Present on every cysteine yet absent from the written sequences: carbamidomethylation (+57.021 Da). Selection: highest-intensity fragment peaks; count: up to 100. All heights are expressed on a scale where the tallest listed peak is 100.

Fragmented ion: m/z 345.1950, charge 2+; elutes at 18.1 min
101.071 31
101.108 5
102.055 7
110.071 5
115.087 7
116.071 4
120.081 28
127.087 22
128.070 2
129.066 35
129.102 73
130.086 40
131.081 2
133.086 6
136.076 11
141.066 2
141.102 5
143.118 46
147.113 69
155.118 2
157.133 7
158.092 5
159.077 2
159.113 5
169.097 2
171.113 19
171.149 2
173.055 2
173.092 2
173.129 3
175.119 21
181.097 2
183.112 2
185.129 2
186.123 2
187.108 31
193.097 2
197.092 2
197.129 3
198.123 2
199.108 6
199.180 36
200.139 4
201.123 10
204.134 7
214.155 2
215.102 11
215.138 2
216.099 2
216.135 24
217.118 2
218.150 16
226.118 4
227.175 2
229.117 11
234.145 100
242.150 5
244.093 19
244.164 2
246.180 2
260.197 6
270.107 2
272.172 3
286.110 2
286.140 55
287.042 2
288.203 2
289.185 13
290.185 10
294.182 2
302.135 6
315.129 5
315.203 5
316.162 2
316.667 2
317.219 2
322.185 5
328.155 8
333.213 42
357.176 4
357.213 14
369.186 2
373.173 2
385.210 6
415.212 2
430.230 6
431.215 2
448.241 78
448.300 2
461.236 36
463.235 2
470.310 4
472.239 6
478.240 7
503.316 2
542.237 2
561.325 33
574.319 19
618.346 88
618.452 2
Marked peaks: {"147.113": "y1", "234.145": "y2", "333.213": "y3", "448.241": "y4", "561.325": "y5", "618.346": "y6", "129.066": "b2", "242.150": "b3", "357.176": "b4", "129.102": "y1-H2O", "130.086": "y1-NH3", "216.135": "y2-H2O", "217.118": "y2-NH3", "315.203": "y3-H2O", "430.230": "y4-H2O", "431.215": "y4-NH3", "101.071": "a2", "214.155": "a3", "143.118": "int(GL-CO)", "159.113": "int(VS-CO)", "169.097": "int(VS-H2O)", "171.113": "int(GL)", "187.108": "int(VS)", "201.123": "int(LD-CO)", "215.102": "int(DV)", "229.117": "int(LD)", "286.140": "int(GLD)", "302.135": "int(DVS)", "385.210": "int(GLDV)", "101.108": "imm K"}
Putative peptide: AGLDVSK (confidence 99%)
Monoisotopic mass: 688.3756 Da
Mass error: -0.2 ppm
Matched intensity: 66%
Bond coverage: 6 of 6
Protein: Malate dehydrogenase (D9Q98_004174, A0A9D4TRC9)
Neutral mass: 688.375 Da

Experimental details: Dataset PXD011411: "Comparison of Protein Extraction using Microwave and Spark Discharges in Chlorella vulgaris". Sample organism: Chlorella vulgaris. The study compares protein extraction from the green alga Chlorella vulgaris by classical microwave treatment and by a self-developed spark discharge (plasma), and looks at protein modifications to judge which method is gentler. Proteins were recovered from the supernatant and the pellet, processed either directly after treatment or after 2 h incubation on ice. The sample: material: whole cells; treatment: spark discharge; extract: pellet; time: directly processed. Digestion: trypsin. Note that the data were acquired on Q Exactive with HCD fragmentation.